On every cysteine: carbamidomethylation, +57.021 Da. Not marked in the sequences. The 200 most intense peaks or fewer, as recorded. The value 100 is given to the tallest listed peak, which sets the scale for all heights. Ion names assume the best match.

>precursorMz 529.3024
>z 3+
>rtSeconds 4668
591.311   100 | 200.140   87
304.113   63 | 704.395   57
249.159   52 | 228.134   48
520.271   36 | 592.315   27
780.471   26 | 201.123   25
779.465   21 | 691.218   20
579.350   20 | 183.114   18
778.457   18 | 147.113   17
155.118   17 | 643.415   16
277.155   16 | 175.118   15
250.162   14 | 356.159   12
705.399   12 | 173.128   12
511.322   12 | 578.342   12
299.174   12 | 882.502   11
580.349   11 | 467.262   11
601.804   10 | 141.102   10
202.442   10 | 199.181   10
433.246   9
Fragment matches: y1 +K at 147.113, y5 at 433.246, y6 +S at 520.271, y7 +A at 591.311, y8 +I at 704.395, b2 +NL at 228.134, b3 +A at 299.174, b9 at 882.502, y2-NH3 at 201.123, b5-H2O at 467.262, a2 at 200.140, y7 isotope at 592.315, y8 isotope at 705.399
Top candidate: NLASVGLNLIASGGTAK
Match confidence: good
PTMs: none
Chemical formula: C68H120N20O23
Theoretical neutral mass: 1584.8835 Da
Cleavages seen: 7 of 16
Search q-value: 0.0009
Taxon: Bos taurus
Neutral mass: 1584.885 Da
Residues the ladder does not order: N1-L2, S4-L9, G13-A16

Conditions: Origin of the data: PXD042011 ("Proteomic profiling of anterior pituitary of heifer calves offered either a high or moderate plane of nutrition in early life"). The sample comes from Bos taurus. The protease here was trypsin. Spectra were recorded on Q Exactive HF using HCD fragmentation.